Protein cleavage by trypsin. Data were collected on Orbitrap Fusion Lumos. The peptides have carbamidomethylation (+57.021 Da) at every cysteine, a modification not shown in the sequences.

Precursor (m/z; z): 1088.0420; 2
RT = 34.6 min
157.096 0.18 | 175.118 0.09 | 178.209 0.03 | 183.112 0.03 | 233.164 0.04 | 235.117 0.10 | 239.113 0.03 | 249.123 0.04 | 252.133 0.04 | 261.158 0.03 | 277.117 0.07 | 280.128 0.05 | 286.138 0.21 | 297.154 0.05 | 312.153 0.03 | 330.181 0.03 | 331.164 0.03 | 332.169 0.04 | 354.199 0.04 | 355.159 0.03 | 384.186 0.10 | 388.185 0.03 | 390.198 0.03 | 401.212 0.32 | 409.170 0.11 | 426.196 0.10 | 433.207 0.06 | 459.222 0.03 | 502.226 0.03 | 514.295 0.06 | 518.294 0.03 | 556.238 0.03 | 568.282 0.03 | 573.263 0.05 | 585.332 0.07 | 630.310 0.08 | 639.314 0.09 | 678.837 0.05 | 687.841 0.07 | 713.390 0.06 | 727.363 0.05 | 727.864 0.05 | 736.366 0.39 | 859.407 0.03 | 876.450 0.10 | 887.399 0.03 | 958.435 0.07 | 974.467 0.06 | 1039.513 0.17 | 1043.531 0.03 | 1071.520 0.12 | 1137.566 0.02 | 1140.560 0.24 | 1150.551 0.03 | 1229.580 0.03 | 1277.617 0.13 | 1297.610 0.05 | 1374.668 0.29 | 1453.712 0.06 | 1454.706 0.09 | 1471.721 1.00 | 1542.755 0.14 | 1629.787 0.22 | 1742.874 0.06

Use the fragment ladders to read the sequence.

A neutral mass of 2174.069 Da follows from the precursor at m/z 1088.0420 with charge 2+.

Starting from water plus a proton (19.018), the y series reads from the C-terminus:
y1 175.118: +156.100 = R
y3 401.212: +226.094 = a gap that could be E + P
y4 514.295: +113.083 = L/I
y5 585.332: +71.037 = A
y6 713.390: +128.058 = Q
y7 876.450: +163.060 = Y
y8 1039.513: +163.063 = Y
y9 1140.560: +101.047 = T
y10 1277.617: +137.057 = H
y11 1374.668: +97.051 = P
y12 1471.721: +97.053 = P
y13 1542.755: +71.034 = A
y14 1629.787: +87.032 = S
y15 1742.874: +113.087 = L/I
End of the y ladder to MH+: 432.20 = a gap (residues unknown)

Take a proton (1.007) as the start and read the b series from the N-terminus:
b? 157.096: +156.089 = a gap that could be R, or G + V
b? 286.138: +129.042 = E
b? 433.207: +147.069 = F

What the steps support is [gap 156.089]EFLSAPPHTYYQAL[gap 226.094]R; they leave the rest open. I and L are not distinguished.

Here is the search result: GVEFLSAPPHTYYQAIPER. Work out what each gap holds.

GV accounts for the 156.089 gap (calc. 156.090).
PE accounts for the 226.094 gap (calc. 226.095).
Calculated mass 2174.080 Da; observed 2174.069 Da.

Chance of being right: 99%
Matched peaks: 1471.72 [y12]; 736.37 [y12++]; 401.21 [y3]; 1374.67 [y11]; 1140.56 [y9]; 1629.79 [y14]; 286.14 [b3]; 157.10 [b2]; 1039.51 [y8]; 1542.76 [y13]; 1277.62 [y10]; 235.12 [int. PH]; 876.45 [y7]; 384.19 [y3-NH3]; 175.12 [y1]; 1454.71 [y12-NH3]; 639.31 [y10++]; 630.31 [y10-H2O++]; 277.12 [int. EF]; 585.33 [y5]; 687.84 [y11++]; 1742.87 [y15]; 433.21 [b4]; 713.39 [y6]; 514.30 [y4]; 1453.71 [y12-H2O]; 678.84 [y11-H2O++]; 727.86 [y12-H2O++ isotope]; 727.36 [y12-H2O++]; 249.12 [int. EF-CO]; 233.16 [int. FL-CO]; 332.17 [int. PPH]; 239.11 [int. HT]; 261.16 [int. FL]; 556.24 [int. TYYQ]; 390.20 [int. EFL]